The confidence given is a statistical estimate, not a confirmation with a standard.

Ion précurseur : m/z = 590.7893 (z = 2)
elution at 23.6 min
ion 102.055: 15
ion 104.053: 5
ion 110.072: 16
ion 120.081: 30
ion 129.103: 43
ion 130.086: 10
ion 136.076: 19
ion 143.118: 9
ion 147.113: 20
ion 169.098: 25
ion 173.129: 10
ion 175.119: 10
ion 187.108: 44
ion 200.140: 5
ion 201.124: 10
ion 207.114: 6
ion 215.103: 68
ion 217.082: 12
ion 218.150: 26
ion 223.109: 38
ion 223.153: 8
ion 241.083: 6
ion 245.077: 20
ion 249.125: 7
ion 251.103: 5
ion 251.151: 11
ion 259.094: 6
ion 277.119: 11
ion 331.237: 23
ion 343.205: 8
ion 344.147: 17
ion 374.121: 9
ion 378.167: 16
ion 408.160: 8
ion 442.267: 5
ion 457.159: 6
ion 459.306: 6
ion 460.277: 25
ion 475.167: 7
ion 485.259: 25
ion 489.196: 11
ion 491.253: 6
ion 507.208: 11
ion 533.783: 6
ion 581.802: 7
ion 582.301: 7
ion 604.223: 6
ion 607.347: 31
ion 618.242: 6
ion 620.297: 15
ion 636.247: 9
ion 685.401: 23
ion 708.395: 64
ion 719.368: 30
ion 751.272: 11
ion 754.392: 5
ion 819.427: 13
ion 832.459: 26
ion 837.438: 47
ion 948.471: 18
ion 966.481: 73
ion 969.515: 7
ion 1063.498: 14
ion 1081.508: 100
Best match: VDEETFEIAK (confidence 0.99)
Modifications: none
Chemical formula: C52H81N11O20
Calculated mass: 1179.5659 Da
Precursor error: -1.6 ppm
Explained intensity: 68%
Bonds covered: 9 of 9
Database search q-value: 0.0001
From protein: Aspartate--tRNA(Asp/Asn) ligase (aspS, Q6LWU0)
Residues whose order the peaks leave open: none
Peak annotations: y1 at 147.113; y2 at 218.150; y3 at 331.237; y4 at 460.277; y5 at 607.347; y6 at 708.395; y7 at 837.438; y8 at 966.481; y9 at 1081.508; b2 at 215.103; b3 at 344.147; y1-H2O at 129.103; y1-NH3 at 130.086; y2-H2O at 200.140; y2-NH3 at 201.124; y4-H2O at 442.267; y7-H2O at 819.427; y8-H2O at 948.471; y9-H2O at 1063.498; a2 at 187.108; int DE-CO at 217.082; int EE-H2O at 241.083; int DE at 245.077; int TF at 249.125; int EE at 259.094; int FE at 277.119; int DEE at 374.121; int ETF at 378.167; int DEET at 475.167; int TFEI at 491.253; int EETF at 507.208; E immonium at 102.055; F immonium at 120.081

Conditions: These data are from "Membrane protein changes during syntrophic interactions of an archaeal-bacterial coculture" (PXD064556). Species listed for the study: Nitratidesulfovibrio vulgaris str. Hildenborough and Methanococcus maripaludis S2. Sample conditions: treatment: monoculture; material: whole cells; medium: CCMA medium, anaerobic, 37 °C; time: stationary phase. Peptides were generated by digestion with trypsin. The peptide ions were fragmented by HCD; the mass spectrometer was Orbitrap Exploris 480.